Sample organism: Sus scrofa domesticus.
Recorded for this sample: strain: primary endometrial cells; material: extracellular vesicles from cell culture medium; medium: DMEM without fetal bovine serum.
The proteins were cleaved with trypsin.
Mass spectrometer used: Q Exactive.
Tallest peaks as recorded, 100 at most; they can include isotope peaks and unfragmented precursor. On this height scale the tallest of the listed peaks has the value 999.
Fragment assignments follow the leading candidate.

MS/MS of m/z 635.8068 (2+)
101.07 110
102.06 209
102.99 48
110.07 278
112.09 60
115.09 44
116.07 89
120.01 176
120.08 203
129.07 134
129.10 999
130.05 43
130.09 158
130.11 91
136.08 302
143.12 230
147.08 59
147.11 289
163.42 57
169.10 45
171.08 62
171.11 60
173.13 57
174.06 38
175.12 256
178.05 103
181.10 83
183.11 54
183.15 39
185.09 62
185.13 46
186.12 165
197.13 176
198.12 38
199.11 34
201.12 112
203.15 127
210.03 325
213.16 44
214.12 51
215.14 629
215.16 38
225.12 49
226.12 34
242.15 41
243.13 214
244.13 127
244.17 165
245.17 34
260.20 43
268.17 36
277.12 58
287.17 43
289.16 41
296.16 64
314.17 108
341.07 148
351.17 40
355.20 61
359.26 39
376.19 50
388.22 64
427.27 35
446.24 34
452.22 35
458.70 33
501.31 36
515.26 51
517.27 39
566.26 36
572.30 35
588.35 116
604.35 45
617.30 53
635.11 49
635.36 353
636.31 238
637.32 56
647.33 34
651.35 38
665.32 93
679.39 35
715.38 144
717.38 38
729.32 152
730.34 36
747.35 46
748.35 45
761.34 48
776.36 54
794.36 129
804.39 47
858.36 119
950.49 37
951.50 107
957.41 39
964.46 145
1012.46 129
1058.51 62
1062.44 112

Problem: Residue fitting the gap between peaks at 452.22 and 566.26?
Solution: Difference 114.04, in line with asparagine (N) (residue mass 114.04).

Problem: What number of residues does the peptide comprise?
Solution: Residues: 11.

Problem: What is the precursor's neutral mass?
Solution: Neutral mass: 1269.599 Da; formula: (m/z − 1.00728) × 2.

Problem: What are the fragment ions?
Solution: 147.11 -> y1, 351.17 -> y3, 452.22 -> y4, 566.26 -> y5, 729.32 -> y6, 858.36 -> y7, 243.13 -> b2, 314.17 -> b3, 129.10 -> y1-18, 130.09 -> y1-17, 186.12 -> y2-18, 287.17 -> y3-64, 665.32 -> y6-64, 225.12 -> b2-18, 296.16 -> b3-18, 102.06 -> a1, 215.14 -> a2, 136.08 -> imm Y, 130.11 -> y1-18 13C

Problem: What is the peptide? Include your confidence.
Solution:
1. EIAVEYNTM[+15.9949]GK (90%)

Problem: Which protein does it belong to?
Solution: Semaphorin-6A (SEMA6A, A0A8D0M9J4), residues 238 to 248.

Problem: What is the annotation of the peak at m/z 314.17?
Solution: It is b3 at m/z 314.17: the first 3 residues (EIA), charge 1+.